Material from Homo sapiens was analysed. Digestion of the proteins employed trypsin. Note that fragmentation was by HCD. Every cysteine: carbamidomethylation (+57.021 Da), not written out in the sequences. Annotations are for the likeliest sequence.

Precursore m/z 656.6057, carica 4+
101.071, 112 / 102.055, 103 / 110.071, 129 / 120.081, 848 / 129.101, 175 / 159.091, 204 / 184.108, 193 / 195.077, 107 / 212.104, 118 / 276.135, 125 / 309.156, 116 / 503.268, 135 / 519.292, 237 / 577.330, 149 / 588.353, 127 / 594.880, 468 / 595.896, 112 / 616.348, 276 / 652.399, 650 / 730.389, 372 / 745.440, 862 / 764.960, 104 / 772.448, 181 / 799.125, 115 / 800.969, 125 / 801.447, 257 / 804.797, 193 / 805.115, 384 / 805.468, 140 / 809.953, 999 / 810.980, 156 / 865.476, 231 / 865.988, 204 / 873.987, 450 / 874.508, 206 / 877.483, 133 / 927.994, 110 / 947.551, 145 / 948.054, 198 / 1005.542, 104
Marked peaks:
101.071 → imm(Q)
102.055 → imm(E)
120.081 → imm(F)
129.101 → y1-H2O
159.091 → imm(W)
184.108 → a2
195.077 → b2-NH3
212.104 → b2
276.135 → int(FQ)
309.156 → b3
503.268 → b5
519.292 → int(PPPIN)
588.353 → a6
594.880 → y10++
616.348 → b6
652.399 → y11++
730.389 → b7
745.440 → y12++
801.447 → y13-NH3++
809.953 → y13++
865.476 → y14-NH3++
873.987 → y14++
Candidates:
  NPPPPINFQEWDGLVRITFVRK - 0.90
Mods: none
Elemental formula: C123H187N33O31
Theoretical neutral mass: 2622.4071 Da
Protein match: Dimethyladenosine transferase (DIMT1, Q9UNQ2)
Precursor neutral mass: 2622.394 Da
Order not fixed by the main ion series: N1-P2, G13-K22